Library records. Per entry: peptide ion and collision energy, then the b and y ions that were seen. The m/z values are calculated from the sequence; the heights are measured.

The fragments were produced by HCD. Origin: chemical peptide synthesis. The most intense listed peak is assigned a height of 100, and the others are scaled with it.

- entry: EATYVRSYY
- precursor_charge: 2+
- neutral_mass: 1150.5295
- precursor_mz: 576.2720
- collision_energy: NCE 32
|| mass/charge || I || Ion ||
|| 1022.4942 || 6 || y_8 ||
|| 970.4629 || 6 || b_8 ||
|| 951.4570 || 62 || y_7 ||
|| 850.4094 || 66 || y_6 ||
|| 807.3995 || 3 || b_7 ||
|| 720.3675 || 2 || b_6 ||
|| 687.3461 || 100 || y_5 ||
|| 588.2776 || 58 || y_4 ||
|| 425.7083 || 3 || y_6 2+ ||
|| 345.1445 || 5 || y_2 ||
|| 302.1347 || 5 || b_3 ||
|| 201.0870 || 15 || b_2 ||
|| 182.0812 || 36 || y_1 ||
$$$$

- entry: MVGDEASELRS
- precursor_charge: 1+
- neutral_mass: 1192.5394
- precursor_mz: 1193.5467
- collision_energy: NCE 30
|| mass/charge || I || Ion ||
|| 1088.5040 || 20 || b_10 ||
|| 932.4030 || 3 || b_9 ||
|| 906.4163 || 3 || y_8 ||
|| 819.3189 || 7 || b_8 ||
|| 791.3893 || 100 || y_7 ||
|| 662.3468 || 31 || y_6 ||
|| 603.2443 || 4 || b_6 ||
|| 504.2776 || 4 || y_4 ||
|| 375.2350 || 37 || y_3 ||
|| 262.1510 || 3 || y_2 ||
$$$$

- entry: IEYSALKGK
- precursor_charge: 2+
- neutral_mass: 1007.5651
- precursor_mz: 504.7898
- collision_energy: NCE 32
|| mass/charge || I || Ion ||
|| 895.4883 || 39 || y_8 ||
|| 766.4457 || 100 || y_7 ||
|| 603.3824 || 37 || y_6 ||
|| 564.2664 || 4 || b_5 ||
|| 516.3504 || 16 || y_5 ||
|| 448.2478 || 4 || y_8 2+ ||
|| 445.3133 || 11 || y_4 ||
|| 406.1973 || 3 || b_3 ||
|| 383.7265 || 10 || y_7 2+ ||
|| 332.2292 || 20 || y_3 ||
|| 302.1949 || 1 || y_6 2+ ||
|| 243.1339 || 66 || b_2 ||
|| 204.1343 || 10 || y_2 ||
|| 147.1128 || 3 || y_1 ||
$$$$

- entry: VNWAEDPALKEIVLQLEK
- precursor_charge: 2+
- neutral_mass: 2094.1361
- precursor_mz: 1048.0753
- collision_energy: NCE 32
|| mass/charge || I || Ion ||
|| 1882.0320 || 3 || y_16 ||
|| 1695.9528 || 15 || y_15 ||
|| 1624.9156 || 22 || y_14 ||
|| 1578.8527 || 8 || b_14 ||
|| 1495.8730 || 26 || y_13 ||
|| 1465.7686 || 20 || b_13 ||
|| 1380.8461 || 100 || y_12 ||
|| 1366.7002 || 19 || b_12 ||
|| 1283.7933 || 11 || y_11 ||
|| 1253.6161 || 20 || b_11 ||
|| 1212.7562 || 15 || y_10 ||
|| 1099.6721 || 34 || y_9 ||
|| 998.5411 || 17 || y_17 2+ ||
|| 996.4785 || 18 || b_9 ||
|| 971.5771 || 36 || y_8 ||
|| 941.5197 || 32 || y_16 2+ ||
|| 883.3945 || 10 || b_8 ||
|| 848.4800 || 17 || y_15 2+ ||
|| 842.5346 || 19 || y_7 ||
|| 812.9614 || 7 || y_14 2+ ||
|| 789.9299 || 3 || b_14 2+ ||
|| 748.4401 || 10 || y_13 2+ ||
|| 733.3879 || 7 || b_13 2+ ||
|| 729.4505 || 26 || y_6 ||
|| 715.3046 || 25 || b_6 ||
|| 690.9267 || 56 || y_12 2+ ||
|| 683.8537 || 13 || b_12 2+ ||
|| 642.4003 || 4 || y_11 2+ ||
|| 630.3821 || 49 || y_5 ||
|| 627.3117 || 10 || b_11 2+ ||
|| 600.2776 || 11 || b_5 ||
|| 517.2980 || 34 || y_4 ||
|| 471.2350 || 37 || b_4 ||
|| 400.1979 || 80 || b_3 ||
|| 389.2395 || 46 || y_3 ||
|| 276.1554 || 30 || y_2 ||
|| 214.1186 || 83 || b_2 ||
|| 147.1128 || 23 || y_1 ||
$$$$

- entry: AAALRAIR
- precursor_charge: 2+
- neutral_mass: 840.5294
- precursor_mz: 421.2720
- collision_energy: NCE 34
|| mass/charge || I || Ion ||
|| 667.4250 || 15 || b_7 ||
|| 554.3409 || 10 || b_6 ||
|| 515.3412 || 2 || y_4 ||
|| 483.3038 || 6 || b_5 ||
|| 385.7534 || 6 || y_7 2+ ||
|| 359.2401 || 18 || y_3 ||
|| 350.2348 || 7 || y_6 2+ ||
|| 327.2027 || 2 || b_4 ||
|| 314.7163 || 3 || y_5 2+ ||
|| 288.2030 || 15 || y_2 ||
|| 258.1743 || 3 || y_4 2+ ||
|| 242.1555 || 1 || b_5 2+ ||
|| 214.1186 || 19 || b_3 ||
|| 175.1190 || 100 || y_1 ||
|| 143.0815 || 36 || b_2 ||
$$$$

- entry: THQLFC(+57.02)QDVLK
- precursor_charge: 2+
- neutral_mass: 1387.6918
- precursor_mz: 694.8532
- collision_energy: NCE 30
|| mass/charge || I || Ion ||
|| 1242.5936 || 5 || b_10 ||
|| 1150.5925 || 52 || y_9 ||
|| 1129.5095 || 11 || b_9 ||
|| 1030.4410 || 15 || b_8 ||
|| 1022.5339 || 38 || y_8 ||
|| 915.4141 || 1 || b_7 ||
|| 909.4499 || 29 || y_7 ||
|| 787.3556 || 4 || b_6 ||
|| 762.3815 || 14 || y_6 ||
|| 644.3293 || 26 || y_10 2+ ||
|| 627.3250 || 9 || b_5 ||
|| 602.3508 || 5 || y_5 ||
|| 515.7242 || 7 || b_8 2+ ||
|| 480.2565 || 11 || b_4 ||
|| 474.2922 || 5 || y_4 ||
|| 367.1725 || 37 || b_3 ||
|| 359.2653 || 8 || y_3 ||
|| 260.1969 || 14 || y_2 ||
|| 239.1139 || 100 || b_2 ||
|| 147.1128 || 22 || y_1 ||
$$$$

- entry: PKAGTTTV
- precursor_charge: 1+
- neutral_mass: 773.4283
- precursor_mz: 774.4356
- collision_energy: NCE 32
|| mass/charge || I || Ion ||
|| 677.3828 || 56 || y_7 ||
|| 657.3566 || 71 || b_7 ||
|| 556.3090 || 64 || b_6 ||
|| 549.2878 || 31 || y_6 ||
|| 455.2613 || 54 || b_5 ||
|| 354.2136 || 18 || b_4 ||
|| 320.1816 || 17 || y_3 ||
|| 297.1921 || 61 || b_3 ||
|| 226.1550 || 100 || b_2 ||
$$$$

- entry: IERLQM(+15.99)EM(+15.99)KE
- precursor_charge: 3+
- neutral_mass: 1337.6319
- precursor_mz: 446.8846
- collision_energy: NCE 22
|| mass/charge || I || Ion ||
|| 827.3274 || 1 || y_6 ||
|| 787.4131 || 2 || b_6 ||
|| 699.2688 || 9 || y_5 ||
|| 640.3777 || 4 || b_5 ||
|| 613.2812 || 100 || y_9 2+ ||
|| 596.2966 || 4 || b_9 2+ ||
|| 552.2334 || 5 || y_4 ||
|| 548.7599 || 33 || y_8 2+ ||
|| 532.2492 || 1 || b_8 2+ ||
|| 512.3191 || 2 || b_4 ||
|| 458.7315 || 2 || b_7 2+ ||
|| 423.1908 || 4 || y_3 ||
|| 399.2350 || 2 || b_3 ||
|| 394.2102 || 4 || b_6 2+ ||
|| 350.1380 || 2 || y_5 2+ ||
|| 320.6925 || 7 || b_5 2+ ||
|| 276.1554 || 2 || y_2 ||
|| 243.1339 || 6 || b_2 ||
|| 148.0604 || 4 || y_1 ||
$$$$